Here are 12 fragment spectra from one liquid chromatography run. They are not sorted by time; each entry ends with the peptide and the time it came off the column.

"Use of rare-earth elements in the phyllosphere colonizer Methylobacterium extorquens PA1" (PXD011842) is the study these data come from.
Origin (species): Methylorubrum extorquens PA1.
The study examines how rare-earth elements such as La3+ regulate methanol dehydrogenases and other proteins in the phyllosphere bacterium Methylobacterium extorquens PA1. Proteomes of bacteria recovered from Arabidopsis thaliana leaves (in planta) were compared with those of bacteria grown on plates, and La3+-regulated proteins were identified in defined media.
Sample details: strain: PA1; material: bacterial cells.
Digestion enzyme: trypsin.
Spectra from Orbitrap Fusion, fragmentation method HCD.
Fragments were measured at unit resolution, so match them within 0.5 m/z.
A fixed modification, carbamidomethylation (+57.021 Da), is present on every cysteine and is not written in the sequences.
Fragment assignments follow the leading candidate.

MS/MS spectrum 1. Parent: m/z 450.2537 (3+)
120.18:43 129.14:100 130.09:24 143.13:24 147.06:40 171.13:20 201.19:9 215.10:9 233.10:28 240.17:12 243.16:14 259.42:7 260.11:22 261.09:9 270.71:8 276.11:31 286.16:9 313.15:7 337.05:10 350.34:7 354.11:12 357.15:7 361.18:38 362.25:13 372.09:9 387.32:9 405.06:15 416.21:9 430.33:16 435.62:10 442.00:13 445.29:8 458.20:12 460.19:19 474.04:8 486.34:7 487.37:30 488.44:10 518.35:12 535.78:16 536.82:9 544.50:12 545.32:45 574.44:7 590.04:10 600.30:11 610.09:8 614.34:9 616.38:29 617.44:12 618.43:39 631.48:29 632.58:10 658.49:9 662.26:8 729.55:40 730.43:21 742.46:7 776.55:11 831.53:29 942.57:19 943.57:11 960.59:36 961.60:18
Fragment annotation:
- 147.06: y1
- 260.11: y2
- 361.18: y3
- 460.19: y4
- 574.44: y5
- 631.48: y6
- 831.53: y8
- 416.21: y8 2+
- 960.59: y9
- 618.43: y11 2+
- 518.35: b4
- 445.29: b8 2+
- 129.14: y1-H2O
- 742.46: y7-H2O
- 233.10: a2
- 243.16: y2-NH3 or b2-H2O
- 120.18: immonium F
- 362.25: y3 iso1
- 632.58: y6 iso1
- 961.60: y9 iso1
Best hit: LFKEAEGNVTLK
ID confidence: confident, 99%
Close rivals: none close
tR = 35.9 min

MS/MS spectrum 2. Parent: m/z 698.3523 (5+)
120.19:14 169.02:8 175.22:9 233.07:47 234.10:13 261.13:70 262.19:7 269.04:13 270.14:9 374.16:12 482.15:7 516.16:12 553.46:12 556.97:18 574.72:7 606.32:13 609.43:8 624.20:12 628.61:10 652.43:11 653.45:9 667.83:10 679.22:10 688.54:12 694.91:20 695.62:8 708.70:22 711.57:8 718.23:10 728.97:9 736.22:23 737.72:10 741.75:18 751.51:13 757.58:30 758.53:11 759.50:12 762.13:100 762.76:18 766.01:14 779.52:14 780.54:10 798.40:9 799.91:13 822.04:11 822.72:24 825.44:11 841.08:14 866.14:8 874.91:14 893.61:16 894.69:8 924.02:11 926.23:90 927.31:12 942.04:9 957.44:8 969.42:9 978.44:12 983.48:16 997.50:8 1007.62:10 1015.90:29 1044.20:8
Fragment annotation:
- 175.22: y1
- 482.15: y3
- 553.46: y4
- 652.43: y5
- 751.51: y6
- 822.72: y7
- 893.61: y8
- 516.16: y9 2+
- 728.97: y20 3+
- 841.08: y23 3+
- 926.23: y26 3+
- 261.13: b2
- 374.16: b3
- 866.14: b25 3+
- 695.62: b7-H2O
- 233.07: a2
- 694.91: prec-H2O 5+
- 120.19: immonium F
- 894.69: y8 iso1
Best hit: LFIAPGNPGTAQHGENRPDLAVSDHAAVVAFCR
ID confidence: confident, 99%
Close rivals: none close
tR = 61.1 min

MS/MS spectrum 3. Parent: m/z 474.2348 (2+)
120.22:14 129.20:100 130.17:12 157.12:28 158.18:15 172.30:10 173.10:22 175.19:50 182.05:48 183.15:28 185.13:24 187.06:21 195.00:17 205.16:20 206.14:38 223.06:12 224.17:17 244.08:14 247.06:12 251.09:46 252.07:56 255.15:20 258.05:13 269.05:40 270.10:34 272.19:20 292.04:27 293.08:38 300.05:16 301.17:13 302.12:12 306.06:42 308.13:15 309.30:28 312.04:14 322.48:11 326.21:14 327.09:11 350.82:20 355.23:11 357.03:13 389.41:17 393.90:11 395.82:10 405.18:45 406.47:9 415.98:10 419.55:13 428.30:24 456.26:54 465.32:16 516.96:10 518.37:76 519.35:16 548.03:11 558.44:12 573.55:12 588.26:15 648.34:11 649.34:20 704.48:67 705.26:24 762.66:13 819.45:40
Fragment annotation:
- 175.19: y1
- 306.06: y2
- 405.18: y3
- 518.37: y4
- 704.48: y6
- 819.45: y7
- 129.20: b2
- 244.08: b3
- 157.12: y1-H2O
- 465.32: prec-H2O 2+
- 519.35: y4 iso1
Best hit: GADGEIVMR
ID confidence: confident, 99%
Close rivals: none close
tR = 30.0 min

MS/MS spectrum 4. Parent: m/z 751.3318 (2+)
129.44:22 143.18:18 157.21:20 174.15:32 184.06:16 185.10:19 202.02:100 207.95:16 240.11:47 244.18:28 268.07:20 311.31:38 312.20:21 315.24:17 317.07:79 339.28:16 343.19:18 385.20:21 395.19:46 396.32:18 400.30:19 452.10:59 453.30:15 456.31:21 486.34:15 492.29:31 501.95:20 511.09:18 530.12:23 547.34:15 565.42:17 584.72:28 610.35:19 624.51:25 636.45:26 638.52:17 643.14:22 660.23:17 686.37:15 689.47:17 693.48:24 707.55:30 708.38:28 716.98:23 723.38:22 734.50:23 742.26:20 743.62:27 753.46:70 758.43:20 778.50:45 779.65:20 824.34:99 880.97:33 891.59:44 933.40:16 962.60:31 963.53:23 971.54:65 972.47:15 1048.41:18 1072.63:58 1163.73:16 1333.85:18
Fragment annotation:
- 452.10: y3
- 638.52: y5
- 753.46: y6
- 824.34: y7
- 971.54: y8
- 486.34: y8 2+
- 1072.63: y9
- 202.02: b2
- 317.07: b3
- 157.21: y1-H2O
- 184.06: b2-H2O
- 185.10: b2-NH3
- 660.23: b6-H2O
- 174.15: a2
- 742.26: prec-H2O 2+
- 453.30: y3 iso1
- 972.47: y8 iso1
Best hit: NSDLTFADADYNR
ID confidence: confident, 99%
Close rivals: none close
tR = 51.3 min

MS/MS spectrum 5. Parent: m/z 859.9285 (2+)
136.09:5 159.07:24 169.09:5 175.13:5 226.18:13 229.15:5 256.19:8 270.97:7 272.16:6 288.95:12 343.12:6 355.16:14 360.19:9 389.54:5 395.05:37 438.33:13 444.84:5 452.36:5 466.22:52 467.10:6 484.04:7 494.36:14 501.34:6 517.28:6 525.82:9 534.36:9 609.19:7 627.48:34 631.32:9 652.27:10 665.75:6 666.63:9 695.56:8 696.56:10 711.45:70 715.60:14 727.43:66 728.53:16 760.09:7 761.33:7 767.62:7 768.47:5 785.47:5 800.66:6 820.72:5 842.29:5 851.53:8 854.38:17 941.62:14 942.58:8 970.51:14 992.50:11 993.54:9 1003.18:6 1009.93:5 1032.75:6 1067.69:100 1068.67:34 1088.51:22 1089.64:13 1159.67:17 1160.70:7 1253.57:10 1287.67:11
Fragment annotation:
- 175.13: y1
- 501.34: y4
- 727.43: y6
- 970.51: y8
- 1067.69: y9
- 534.36: y9 2+
- 1253.57: y10
- 627.48: y10 2+
- 711.45: y12 2+
- 395.05: b4
- 466.22: b5
- 652.27: b6
- 992.50: b9
- 438.33: a5
- 159.07: immonium W
- 467.10: b5 iso1
- 728.53: y6 iso1
- 1068.67: y9 iso1
Best hit: [Gln->pyro-Glu]-QADPAWPKDPEVVQR
ID confidence: confident, 99%
Close rivals: none close
tR = 57.4 min

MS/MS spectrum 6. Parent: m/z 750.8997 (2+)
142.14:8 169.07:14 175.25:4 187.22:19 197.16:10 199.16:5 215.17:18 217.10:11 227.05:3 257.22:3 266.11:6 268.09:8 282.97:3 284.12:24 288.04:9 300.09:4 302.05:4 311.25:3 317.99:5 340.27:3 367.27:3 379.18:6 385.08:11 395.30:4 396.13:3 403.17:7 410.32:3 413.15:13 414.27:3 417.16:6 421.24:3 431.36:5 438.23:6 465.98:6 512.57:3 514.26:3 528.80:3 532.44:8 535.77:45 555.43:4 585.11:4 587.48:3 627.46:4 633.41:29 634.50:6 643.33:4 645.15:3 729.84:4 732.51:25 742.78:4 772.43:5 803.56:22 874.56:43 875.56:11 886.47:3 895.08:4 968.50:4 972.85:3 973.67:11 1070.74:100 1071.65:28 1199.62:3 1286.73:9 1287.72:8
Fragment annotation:
- 175.25: y1
- 532.44: y4
- 633.41: y5
- 732.51: y6
- 803.56: y7
- 874.56: y8
- 973.67: y9
- 1070.74: y10
- 535.77: y10 2+
- 1286.73: y12
- 215.17: b2
- 431.36: b4
- 627.46: b6
- 197.16: b2-H2O
- 284.12: b3-H2O
- 413.15: b4-H2O
- 187.22: a2
- 634.50: y5 iso1
- 875.56: y8 iso1
- 1071.65: y10 iso1
- 1287.72: y12 iso1
Best hit: LTSEPVAAVTDEIR
ID confidence: confident, 99%
Close rivals: none close
tR = 58.7 min

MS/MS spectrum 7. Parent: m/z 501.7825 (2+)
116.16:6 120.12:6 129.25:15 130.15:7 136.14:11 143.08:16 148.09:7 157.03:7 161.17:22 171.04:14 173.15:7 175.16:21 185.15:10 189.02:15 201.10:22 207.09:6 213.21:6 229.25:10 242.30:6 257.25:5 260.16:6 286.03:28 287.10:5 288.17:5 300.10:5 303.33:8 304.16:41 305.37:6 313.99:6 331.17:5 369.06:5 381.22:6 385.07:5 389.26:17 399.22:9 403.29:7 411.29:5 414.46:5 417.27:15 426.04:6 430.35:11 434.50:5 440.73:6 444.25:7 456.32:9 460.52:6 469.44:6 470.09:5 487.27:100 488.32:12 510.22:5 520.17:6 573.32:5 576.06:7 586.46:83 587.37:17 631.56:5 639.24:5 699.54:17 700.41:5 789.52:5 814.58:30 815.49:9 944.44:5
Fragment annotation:
- 175.16: y1
- 430.35: y4
- 487.27: y5
- 586.46: y6
- 699.54: y7
- 814.58: y8
- 189.02: b2
- 304.16: b3
- 417.27: b4
- 573.32: b6
- 229.25: y2-NH3
- 171.04: b2-H2O
- 286.03: b3-H2O
- 399.22: b4-H2O
- 161.17: a2
- 389.26: a4
- 488.32: y5 iso1
- 587.37: y6 iso1
- 700.41: y7 iso1
- 815.49: y8 iso1
Best hit: STDIVGAIAR
ID confidence: confident, 99%
Close rivals: none close
tR = 45.8 min

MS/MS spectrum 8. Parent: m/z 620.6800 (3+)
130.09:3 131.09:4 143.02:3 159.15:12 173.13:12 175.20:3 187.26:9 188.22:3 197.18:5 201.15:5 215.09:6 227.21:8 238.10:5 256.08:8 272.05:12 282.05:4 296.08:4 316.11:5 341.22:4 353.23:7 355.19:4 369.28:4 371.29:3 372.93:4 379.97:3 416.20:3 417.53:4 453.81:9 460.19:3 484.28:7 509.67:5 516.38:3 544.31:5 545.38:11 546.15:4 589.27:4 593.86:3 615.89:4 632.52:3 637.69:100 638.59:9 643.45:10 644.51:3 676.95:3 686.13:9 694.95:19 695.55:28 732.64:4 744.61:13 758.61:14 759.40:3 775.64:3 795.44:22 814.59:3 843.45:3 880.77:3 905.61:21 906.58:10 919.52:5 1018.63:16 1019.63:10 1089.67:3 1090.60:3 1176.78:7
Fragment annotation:
- 175.20: y1
- 643.45: y5
- 758.61: y6
- 905.61: y7
- 1018.63: y8
- 1089.67: y9
- 545.38: y9 2+
- 1176.78: y10
- 637.69: y11 2+
- 694.95: y12 2+
- 744.61: y13 2+
- 159.15: b2
- 187.26: b4 2+
- 686.13: y12-H2O 2+
- 355.19: b4-H2O
- 131.09: a2
- 644.51: y5 iso1
- 906.58: y7 iso1
- 1019.63: y8 iso1
Best hit: TGITVDPSALFDVQIKR
ID confidence: confident, 99%
Close rivals: none close
tR = 81.0 min

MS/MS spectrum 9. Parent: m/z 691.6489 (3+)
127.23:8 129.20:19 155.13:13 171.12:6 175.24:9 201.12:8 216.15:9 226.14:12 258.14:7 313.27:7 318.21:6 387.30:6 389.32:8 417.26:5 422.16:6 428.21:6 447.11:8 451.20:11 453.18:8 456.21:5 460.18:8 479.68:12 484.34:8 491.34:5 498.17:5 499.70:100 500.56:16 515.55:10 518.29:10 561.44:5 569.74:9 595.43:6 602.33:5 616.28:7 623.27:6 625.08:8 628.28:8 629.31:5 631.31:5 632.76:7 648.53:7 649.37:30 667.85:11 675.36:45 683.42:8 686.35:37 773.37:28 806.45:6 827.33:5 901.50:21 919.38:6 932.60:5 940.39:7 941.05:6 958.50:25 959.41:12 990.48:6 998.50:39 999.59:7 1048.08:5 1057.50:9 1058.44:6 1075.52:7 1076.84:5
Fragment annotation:
- 318.21: y3
- 447.11: y4
- 518.29: y5
- 686.35: y7
- 773.37: y8
- 387.30: y8 2+
- 901.50: y10
- 451.20: y10 2+
- 998.50: y11
- 499.70: y11 2+
- 628.28: y14 2+
- 258.14: b3
- 919.38: b11
- 460.18: b11 2+
- 1075.52: b13
- 428.21: b5-H2O
- 479.68: b12-H2O 2+
- 1057.50: b13-H2O
- 129.20: b2 or y1-H2O
- 999.59: y11 iso1
Best hit: AGEMGGGSGNTGVPGASPAAEGNK
ID confidence: confident, 99%
Close rivals: none close
tR = 32.8 min

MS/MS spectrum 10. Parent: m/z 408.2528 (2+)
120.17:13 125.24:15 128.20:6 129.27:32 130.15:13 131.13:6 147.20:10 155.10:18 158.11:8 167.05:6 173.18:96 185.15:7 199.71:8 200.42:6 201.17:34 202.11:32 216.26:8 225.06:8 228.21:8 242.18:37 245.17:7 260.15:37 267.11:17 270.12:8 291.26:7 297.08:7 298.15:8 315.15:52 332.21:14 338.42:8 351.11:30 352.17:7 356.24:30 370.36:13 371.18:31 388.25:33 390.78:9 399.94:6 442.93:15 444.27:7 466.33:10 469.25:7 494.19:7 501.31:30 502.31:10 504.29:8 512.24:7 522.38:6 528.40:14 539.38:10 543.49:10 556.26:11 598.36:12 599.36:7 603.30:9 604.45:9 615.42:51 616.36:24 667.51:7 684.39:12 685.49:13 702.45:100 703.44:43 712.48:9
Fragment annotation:
- 147.20: y1
- 260.15: y2
- 388.25: y3
- 501.31: y4
- 615.42: y5
- 702.45: y6
- 201.17: b2
- 315.15: b3
- 556.26: b5
- 242.18: y2-H2O
- 598.36: y5-NH3
- 684.39: y6-H2O
- 297.08: b3-H2O
- 298.15: b3-NH3
- 173.18: a2
- 502.31: y4 iso1
- 616.36: y5 iso1
- 703.44: y6 iso1
Best hit: LSNLQLK
ID confidence: confident, 99%
Close rivals: none close
tR = 30.2 min

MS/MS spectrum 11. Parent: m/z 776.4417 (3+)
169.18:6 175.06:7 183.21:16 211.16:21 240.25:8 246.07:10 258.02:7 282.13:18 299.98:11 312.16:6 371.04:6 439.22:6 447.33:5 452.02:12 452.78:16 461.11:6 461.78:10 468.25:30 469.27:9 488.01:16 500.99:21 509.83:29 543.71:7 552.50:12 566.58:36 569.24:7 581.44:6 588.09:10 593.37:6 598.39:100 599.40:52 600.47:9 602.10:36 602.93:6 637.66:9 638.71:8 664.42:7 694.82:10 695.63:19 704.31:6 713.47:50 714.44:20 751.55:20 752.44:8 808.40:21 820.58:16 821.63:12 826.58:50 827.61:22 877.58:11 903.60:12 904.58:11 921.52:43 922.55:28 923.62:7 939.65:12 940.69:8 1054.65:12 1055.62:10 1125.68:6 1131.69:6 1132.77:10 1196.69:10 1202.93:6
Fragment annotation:
- 175.06: y1
- 246.07: y2
- 598.39: y6
- 299.98: y6 2+
- 713.47: y7
- 826.58: y8
- 939.65: y9
- 1054.65: y10
- 1125.68: y11
- 1196.69: y12
- 593.37: b5
- 664.42: b6
- 820.58: b8
- 921.52: b9
- 509.83: b10 2+
- 1131.69: b11
- 566.58: b11 2+
- 1202.93: b12
- 602.10: b12 2+
- 637.66: b13 2+
- 751.55: b15 2+
- 581.44: y6-NH3
- 903.60: b9-H2O
- 694.82: b14 2+ or y14-H2O 2+
- 808.40: b16 2+ or y8-H2O
- 599.40: y6 iso1
- 714.44: y7 iso1
- 827.61: y8 iso1
- 1055.62: y10 iso1
Best hit: RPPEIAGVTPIAADLLDPAALAR
ID confidence: confident, 99%
Close rivals: none close
tR = 91.2 min

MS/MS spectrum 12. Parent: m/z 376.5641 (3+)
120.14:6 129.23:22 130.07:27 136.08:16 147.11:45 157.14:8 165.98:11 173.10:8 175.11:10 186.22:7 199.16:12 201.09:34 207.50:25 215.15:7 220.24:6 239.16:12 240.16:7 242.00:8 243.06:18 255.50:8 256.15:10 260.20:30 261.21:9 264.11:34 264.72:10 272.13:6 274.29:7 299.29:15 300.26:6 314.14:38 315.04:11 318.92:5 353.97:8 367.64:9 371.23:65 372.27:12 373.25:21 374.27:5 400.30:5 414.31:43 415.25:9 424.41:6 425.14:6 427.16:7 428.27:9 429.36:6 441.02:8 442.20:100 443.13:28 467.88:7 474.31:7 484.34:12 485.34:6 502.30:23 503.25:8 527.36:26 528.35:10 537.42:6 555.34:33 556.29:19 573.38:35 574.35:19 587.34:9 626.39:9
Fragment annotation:
- 147.11: y1
- 260.20: y2
- 373.25: y3
- 502.30: y4
- 573.38: y5
- 256.15: b2
- 371.23: b3
- 186.22: b3 2+
- 442.20: b4
- 555.34: b5
- 626.39: b6
- 314.14: b6 2+
- 130.07: y1-NH3
- 484.34: y4-H2O
- 239.16: b2-NH3
- 372.27: b3 iso1
- 374.27: y3 iso1
- 443.13: b4 iso1
- 503.25: y4 iso1
Best hit: VRDALAELIK
ID confidence: confident, 99%
Close rivals: none close
tR = 49.1 min